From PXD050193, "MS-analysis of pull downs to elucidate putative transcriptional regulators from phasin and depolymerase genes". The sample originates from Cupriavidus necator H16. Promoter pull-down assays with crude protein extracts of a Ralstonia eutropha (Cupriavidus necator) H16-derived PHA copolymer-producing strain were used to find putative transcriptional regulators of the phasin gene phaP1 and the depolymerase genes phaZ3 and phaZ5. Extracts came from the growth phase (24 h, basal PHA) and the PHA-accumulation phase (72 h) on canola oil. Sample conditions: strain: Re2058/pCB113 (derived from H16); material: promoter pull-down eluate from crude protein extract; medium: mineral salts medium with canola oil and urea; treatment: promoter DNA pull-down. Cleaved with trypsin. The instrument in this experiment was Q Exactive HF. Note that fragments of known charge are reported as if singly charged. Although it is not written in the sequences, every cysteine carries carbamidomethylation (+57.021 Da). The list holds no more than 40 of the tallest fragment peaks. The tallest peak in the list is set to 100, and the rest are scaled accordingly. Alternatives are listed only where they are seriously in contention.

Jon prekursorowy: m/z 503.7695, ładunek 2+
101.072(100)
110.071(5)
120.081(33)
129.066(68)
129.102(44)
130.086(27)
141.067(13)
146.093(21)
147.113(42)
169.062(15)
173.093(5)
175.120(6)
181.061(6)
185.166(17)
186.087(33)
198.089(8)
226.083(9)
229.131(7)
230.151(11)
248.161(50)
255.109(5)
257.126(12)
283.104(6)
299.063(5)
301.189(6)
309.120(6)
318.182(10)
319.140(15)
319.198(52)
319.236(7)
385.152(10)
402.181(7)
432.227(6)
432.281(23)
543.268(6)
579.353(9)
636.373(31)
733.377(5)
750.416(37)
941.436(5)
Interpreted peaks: 147.11 -> y1; 248.16 -> y2; 319.20 -> y3; 432.28 -> y4; 579.35 -> y5; 636.37 -> y6; 750.42 -> y7; 129.07 -> b2; 257.13 -> b3; 129.10 -> y1-18; 130.09 -> y1-17; 230.15 -> y2-18; 301.19 -> y3-18; 101.07 -> a2; 229.13 -> a3; 173.09 -> internal AT; 186.09 -> internal GQ; 318.18 -> internal GFL; 319.14 -> internal NGF; 432.23 -> internal NGFL; 120.08 -> imm(F)
Assignment: AGQNGFLATK, 99%
Modifications: none
Molecular formula: C44H71N13O14
Calculated monoisotopic mass: 1005.5243 Da
Intensity explained: 79%
Cleavages seen: 8 of 9
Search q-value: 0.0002
From protein: Probable cytosol aminopeptidase (pepA, Q0K7F5)
Protein positions: 13-22
Species: Cupriavidus necator
Precursor neutral mass: 1005.524 Da
Order not fixed by the main ion series: A1-G2